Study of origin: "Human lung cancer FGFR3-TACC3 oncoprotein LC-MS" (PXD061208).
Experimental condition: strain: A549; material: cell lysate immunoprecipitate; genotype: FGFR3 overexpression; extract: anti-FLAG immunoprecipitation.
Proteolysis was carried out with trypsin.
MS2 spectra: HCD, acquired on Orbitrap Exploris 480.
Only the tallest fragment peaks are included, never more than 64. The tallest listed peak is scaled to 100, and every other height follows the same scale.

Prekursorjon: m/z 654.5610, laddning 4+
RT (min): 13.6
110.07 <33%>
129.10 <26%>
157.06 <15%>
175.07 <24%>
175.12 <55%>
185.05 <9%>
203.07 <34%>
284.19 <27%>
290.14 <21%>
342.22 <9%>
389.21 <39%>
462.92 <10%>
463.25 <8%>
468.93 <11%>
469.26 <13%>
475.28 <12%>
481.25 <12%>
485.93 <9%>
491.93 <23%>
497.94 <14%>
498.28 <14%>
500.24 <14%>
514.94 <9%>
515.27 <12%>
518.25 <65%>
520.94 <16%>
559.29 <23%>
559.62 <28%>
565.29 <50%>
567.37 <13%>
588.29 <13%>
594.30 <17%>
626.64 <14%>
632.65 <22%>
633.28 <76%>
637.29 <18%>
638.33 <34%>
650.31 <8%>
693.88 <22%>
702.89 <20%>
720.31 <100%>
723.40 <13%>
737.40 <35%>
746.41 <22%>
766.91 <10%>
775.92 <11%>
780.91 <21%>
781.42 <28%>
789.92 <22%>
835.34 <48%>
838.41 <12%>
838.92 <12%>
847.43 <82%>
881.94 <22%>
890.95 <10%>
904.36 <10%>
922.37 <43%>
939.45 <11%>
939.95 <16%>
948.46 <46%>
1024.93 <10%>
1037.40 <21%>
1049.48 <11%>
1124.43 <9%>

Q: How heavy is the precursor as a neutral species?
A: Using (m/z − 1.00728) × 4, the mass is 2614.215 Da.

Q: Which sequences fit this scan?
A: GRKPKPERPPSSSSSDSDSDEVDR (very high)

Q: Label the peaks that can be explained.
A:
m/z 157.06: internal SS-18
m/z 175.07: internal SS
m/z 175.12: y1
m/z 185.05: internal SD-18
m/z 203.07: internal SD
m/z 284.19: b5^2
m/z 290.14: y2
m/z 342.22: b3
m/z 389.21: y3
m/z 468.93: b13^3
m/z 469.26: b13^3+i
m/z 475.28: b8^2
m/z 497.94: b14^3
m/z 498.28: b14^3+i
m/z 500.24: y4-18
m/z 518.25: y4
m/z 565.29: b16^3
m/z 567.37: b5
m/z 594.30: b17^3
m/z 632.65: b18^3
m/z 633.28: y5
m/z 650.31: precursor-17^4
m/z 693.88: b13-18^2
m/z 702.89: b13^2
m/z 720.31: y6
m/z 737.40: b14-18^2
m/z 746.41: b14^2
m/z 780.91: b15-18^2
m/z 789.92: b15^2
m/z 835.34: y7
m/z 838.92: b16-17^2
m/z 847.43: b16^2
m/z 881.94: b17-18^2
m/z 890.95: b17^2
m/z 904.36: y8-18
m/z 922.37: y8
m/z 939.45: b18-18^2
m/z 939.95: b18-17^2
m/z 948.46: b18^2
m/z 1024.93: y19^2
m/z 1037.40: y9
m/z 1049.48: b20^2
m/z 1124.43: y10

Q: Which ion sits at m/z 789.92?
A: m/z: 789.92 | Ion: b15^2 | Description: the first 15 residues (GRKPKPERPPSSSSS), charge 2+

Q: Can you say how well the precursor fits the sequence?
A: Theory gives m/z 654.5628; the error is then -2.7 ppm.

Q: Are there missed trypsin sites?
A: The peptide has 1, after R2.